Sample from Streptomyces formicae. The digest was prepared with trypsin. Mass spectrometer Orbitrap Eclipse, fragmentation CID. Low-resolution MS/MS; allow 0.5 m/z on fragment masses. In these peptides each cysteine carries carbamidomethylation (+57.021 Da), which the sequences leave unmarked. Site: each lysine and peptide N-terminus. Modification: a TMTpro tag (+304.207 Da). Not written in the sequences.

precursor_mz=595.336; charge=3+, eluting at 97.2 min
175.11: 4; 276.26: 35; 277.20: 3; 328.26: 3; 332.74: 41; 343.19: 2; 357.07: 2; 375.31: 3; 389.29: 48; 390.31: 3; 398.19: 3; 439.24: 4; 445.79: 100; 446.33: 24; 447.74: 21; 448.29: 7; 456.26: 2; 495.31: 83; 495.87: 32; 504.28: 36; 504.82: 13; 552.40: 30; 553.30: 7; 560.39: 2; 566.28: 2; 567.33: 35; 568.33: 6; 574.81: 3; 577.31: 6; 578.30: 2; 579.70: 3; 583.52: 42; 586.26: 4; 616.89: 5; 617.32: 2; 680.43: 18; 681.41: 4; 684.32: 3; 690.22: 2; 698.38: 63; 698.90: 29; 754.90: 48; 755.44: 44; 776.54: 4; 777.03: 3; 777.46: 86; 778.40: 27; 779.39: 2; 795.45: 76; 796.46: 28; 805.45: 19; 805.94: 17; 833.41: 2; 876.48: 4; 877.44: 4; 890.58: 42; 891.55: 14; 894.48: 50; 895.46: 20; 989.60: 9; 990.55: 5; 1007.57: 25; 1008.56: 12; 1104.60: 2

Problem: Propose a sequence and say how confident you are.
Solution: DFPILVDQYLTR
Conf.: firm, 99%

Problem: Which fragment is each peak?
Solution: b4 777.46 | b6++ 495.31 | y6 795.45 | b9++ 698.38 | y7 894.48 | b10++ 754.90 | y3 389.29 | b5 890.58 | y8++ 504.28 | b2 567.33 | y2 276.26 | y4 552.40 | y6 M+1 796.46 | b4 M+1 778.40 | y8 1007.57 | y7++ 447.74 | y7 M+1 895.46 | b11++ 805.45 | y5 680.43 | b5 M+1 891.55 | y8 M+1 1008.56 | b6 989.60 | y4 M+1 553.30 | b2 M+1 568.33 | b8++ 616.89 | y7-H2O 876.48 | y5 M+1 681.41 | y1 175.11 | y3 M+1 390.31 | y6++ 398.19 | b7 1104.60

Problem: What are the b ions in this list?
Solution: b2, b4, b5, b6, b7, b8, b9, b10 and b11.

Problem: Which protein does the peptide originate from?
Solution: Formaldehyde dehydrogenase MscR, NAD/mycothiol-dependent / S-nitrosomycothiol reductase MscR (KY5_1139, A0A291Q3T2), residues 314 to 325.

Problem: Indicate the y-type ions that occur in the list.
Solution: y1, y2, y3, y4, y5, y6, y7 and y8.